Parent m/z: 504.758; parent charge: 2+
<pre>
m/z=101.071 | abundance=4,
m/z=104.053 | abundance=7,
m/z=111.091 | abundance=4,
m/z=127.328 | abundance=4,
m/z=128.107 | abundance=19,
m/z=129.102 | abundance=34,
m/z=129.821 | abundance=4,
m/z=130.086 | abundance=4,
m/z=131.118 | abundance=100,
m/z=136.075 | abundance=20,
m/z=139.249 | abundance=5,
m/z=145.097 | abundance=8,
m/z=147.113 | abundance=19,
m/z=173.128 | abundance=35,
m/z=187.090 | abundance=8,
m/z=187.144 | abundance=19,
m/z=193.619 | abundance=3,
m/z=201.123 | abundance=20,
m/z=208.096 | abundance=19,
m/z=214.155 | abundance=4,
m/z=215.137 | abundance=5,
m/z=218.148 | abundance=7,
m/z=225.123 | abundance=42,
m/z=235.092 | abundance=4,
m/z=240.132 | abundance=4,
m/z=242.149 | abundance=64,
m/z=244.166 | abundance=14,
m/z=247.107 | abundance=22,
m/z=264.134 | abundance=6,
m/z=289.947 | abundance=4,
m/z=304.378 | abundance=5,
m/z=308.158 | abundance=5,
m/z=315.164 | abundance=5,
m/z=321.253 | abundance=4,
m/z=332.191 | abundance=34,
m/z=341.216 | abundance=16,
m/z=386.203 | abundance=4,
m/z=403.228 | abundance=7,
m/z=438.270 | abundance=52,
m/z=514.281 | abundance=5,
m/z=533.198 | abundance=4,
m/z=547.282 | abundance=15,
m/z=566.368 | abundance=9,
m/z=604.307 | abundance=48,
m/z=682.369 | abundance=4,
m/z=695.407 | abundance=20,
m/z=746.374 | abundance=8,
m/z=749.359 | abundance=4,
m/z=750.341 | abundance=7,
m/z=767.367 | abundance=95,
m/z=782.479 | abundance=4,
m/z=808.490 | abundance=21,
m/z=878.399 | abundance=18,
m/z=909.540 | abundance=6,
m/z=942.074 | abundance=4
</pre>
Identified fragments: 147.113: y1+ +K, 218.148: y2+ +A, 332.191: y3+ +N, 403.228: y4+ +A, 547.282: y6+ +GS, 604.307: y7+ +G, 767.367: y8+ +Y, 242.149: b2+ +IQ, 129.102: y1-H2O+, 130.086: y1-NH3+, 201.123: y2-NH3+, 315.164: y3-NH3+, 386.203: y4-NH3+, 749.359: y8-H2O+, 750.341: y8-NH3+, 878.399: y9-NH3+, 225.123: b2-NH3+, 214.155: a2+, 101.071: Imm-Q, 136.075: Imm-Y
Sequence: IQYGGSANAK [0.99]
Modified residues: none; Bond coverage: 7 of 9; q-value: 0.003; Order not shown by the fragments: I1-Q2, G5-S6

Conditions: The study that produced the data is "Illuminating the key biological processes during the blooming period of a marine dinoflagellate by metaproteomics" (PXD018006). Organism: Prorocentrum donghaiense. Sample details: material: cells (field phytoplankton); setting: coastal sea, dinoflagellate bloom area; extract: tryptic peptides, high-pH reversed-phase fraction. Digestion of the proteins employed trypsin. Run on Q Exactive HF, fragmented with HCD.